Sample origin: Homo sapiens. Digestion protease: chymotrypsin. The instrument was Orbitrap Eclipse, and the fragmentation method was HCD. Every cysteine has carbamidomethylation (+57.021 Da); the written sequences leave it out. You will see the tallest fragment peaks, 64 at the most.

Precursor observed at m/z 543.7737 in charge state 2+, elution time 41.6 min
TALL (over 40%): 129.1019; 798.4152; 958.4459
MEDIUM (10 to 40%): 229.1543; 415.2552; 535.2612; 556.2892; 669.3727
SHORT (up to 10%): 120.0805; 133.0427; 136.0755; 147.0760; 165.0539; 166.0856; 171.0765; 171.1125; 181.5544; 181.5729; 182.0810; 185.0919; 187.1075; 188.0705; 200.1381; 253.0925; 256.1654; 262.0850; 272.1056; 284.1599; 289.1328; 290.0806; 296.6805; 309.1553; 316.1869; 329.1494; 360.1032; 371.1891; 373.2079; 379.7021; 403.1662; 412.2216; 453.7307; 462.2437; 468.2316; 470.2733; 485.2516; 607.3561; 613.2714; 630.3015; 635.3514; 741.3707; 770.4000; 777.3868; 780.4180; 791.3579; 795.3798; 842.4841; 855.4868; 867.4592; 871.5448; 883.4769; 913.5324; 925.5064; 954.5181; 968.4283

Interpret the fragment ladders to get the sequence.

Converting the precursor at m/z 543.7737 (2+) to neutral mass gives 1085.533 Da.

For the y series, read from the C-terminus and start from water plus a proton (19.018):
y1 182.0810: +163.0632 = Y
y2 329.1494: +147.0684 = F
y3 485.2516: +156.1022 = R
y4 556.2892: +71.0376 = A
y5 669.3727: +113.0835 = L/I
y6 798.4152: +129.0425 = E
y7 958.4459: +160.0307 = C(+57.02)
Going from the last y ion to the whole peptide (MH+): 128.09 = K

Result: KCEIARFY, 1085.533 Da (calculated). Note that the steps do not separate L from I.

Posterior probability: 99%
Assigned peaks: imm. F (120.0805), imm. C(cam) (133.0427), imm. Y (136.0755), y1 (182.0810), internal-CE-CO (262.0850), b2-NH3 (272.1056), b2 (289.1328), internal-CE (290.0806), y2 (329.1494), b6-NH3++ (371.1891), b6++ (379.7021), internal-CEI (403.1662), internal-EIAR (470.2733), y3 (485.2516), precursor-NH3++ (535.2612), y4 (556.2892), y5 (669.3727), b6-NH3 (741.3707), y6 (798.4152), y7 (958.4459)